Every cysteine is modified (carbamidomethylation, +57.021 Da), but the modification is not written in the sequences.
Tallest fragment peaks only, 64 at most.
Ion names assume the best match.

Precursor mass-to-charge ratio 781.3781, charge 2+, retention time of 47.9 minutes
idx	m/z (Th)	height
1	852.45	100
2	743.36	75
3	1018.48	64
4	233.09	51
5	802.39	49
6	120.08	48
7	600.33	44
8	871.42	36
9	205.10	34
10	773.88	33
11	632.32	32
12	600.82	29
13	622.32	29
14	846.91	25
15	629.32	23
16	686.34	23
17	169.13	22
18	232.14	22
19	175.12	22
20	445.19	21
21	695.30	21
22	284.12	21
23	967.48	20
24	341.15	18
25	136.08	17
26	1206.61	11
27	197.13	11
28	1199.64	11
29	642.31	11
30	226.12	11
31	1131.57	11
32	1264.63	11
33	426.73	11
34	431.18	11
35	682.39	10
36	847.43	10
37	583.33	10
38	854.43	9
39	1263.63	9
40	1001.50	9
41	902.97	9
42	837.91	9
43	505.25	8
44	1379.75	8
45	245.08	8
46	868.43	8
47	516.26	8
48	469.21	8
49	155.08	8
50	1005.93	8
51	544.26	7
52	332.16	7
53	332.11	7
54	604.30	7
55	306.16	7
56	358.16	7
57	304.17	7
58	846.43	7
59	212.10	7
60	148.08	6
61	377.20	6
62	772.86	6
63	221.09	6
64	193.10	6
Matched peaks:
mz,ion
175.12,y1 +R
232.14,y2 +G
629.32,y5 +PNW
686.34,y6 +G
743.36,y7 +G
871.42,y8 +Q
1018.48,y9 +F
1131.57,y10 +L
431.18,b4
544.26,b5 +L
284.12,b3-H2O
772.86,prec-NH3++
212.10,int. GGP
332.11,int. SDE
358.16,int. DEL
445.19,int. SDEL
120.08,imm(F)
Peptide candidates: {"VSDELFQGGPNWGR": "99%"}
Modified residues: none
Chemical formula: C69H100N20O22
Mass error: +6.1 ppm
Explained intensity: 34%
From protein: Bcl-2-like protein 2 (BCL2L2, Q92843)
Residues: 82-95
Precursor neutral mass: 1560.742 Da
Residues whose order the peaks leave open: V1-E4, P10-W12

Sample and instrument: Sample: Homo sapiens. These are HCD spectra.